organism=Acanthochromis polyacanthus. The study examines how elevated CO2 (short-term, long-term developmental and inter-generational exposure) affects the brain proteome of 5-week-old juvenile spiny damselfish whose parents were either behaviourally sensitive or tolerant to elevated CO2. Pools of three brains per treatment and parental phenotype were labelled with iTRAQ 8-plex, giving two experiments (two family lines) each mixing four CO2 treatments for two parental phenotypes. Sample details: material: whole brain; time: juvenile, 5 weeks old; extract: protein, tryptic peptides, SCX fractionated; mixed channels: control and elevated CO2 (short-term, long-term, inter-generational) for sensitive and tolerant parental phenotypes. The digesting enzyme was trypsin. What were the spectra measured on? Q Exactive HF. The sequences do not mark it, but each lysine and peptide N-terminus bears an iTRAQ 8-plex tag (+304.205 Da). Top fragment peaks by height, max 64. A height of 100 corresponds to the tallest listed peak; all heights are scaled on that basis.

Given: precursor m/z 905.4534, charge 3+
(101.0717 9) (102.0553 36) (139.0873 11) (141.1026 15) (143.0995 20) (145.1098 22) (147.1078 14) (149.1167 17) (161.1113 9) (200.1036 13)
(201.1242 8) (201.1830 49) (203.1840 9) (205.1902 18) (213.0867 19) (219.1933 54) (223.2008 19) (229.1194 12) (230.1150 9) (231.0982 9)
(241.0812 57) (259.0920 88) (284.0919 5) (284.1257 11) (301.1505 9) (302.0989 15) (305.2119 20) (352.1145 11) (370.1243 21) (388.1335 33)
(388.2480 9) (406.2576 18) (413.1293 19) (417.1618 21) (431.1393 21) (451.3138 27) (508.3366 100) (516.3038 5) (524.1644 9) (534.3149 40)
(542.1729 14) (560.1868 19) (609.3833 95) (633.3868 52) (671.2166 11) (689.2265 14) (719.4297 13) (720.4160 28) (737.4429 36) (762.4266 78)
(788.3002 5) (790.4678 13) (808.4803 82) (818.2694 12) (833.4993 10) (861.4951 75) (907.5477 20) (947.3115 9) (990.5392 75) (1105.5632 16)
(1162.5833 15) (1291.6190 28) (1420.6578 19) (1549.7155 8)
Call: TQVEVEN[Deamidated]GEEEEEVAQTGK (prob. 99%)
Modified residues: deamidation on N7; Formula: C99[13C]14H184N28[15N]2O46; Cleavages seen: 17 of 18; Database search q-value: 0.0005; Species: Acanthochromis polyacanthus; Measured neutral mass: 2713.338 Da
Ions assigned: imm(Q) 101.0717; imm(E) 102.0553; internal AQ 200.1036; internal VE-CO 201.1242; internal VE 229.1194; internal EE-CO 231.0982; internal EE-H2O 241.0812; internal EE 259.0920; internal AQT 301.1505; internal EN[Deamidated]G 302.0989; tag ion 305.2119; internal EEE-H2O 370.1243; internal EEE 388.1335; b(1) 406.2576; internal EN[Deamidated]GE 431.1393; y(1) 451.3138; y(2) 508.3366; b(2)-H2O 516.3038; b(2) 534.3149; y(3) 609.3833; b(3) 633.3868; y(4)-H2O 719.4297; y(4)-NH3 720.4160; y(4) 737.4429; b(4) 762.4266; y(5)-H2O 790.4678; y(5) 808.4803; a(5) 833.4993; b(5) 861.4951; y(6) 907.5477; b(6) 990.5392; b(7) 1105.5632; b(8) 1162.5833; b(9) 1291.6190; b(10) 1420.6578; b(11) 1549.7155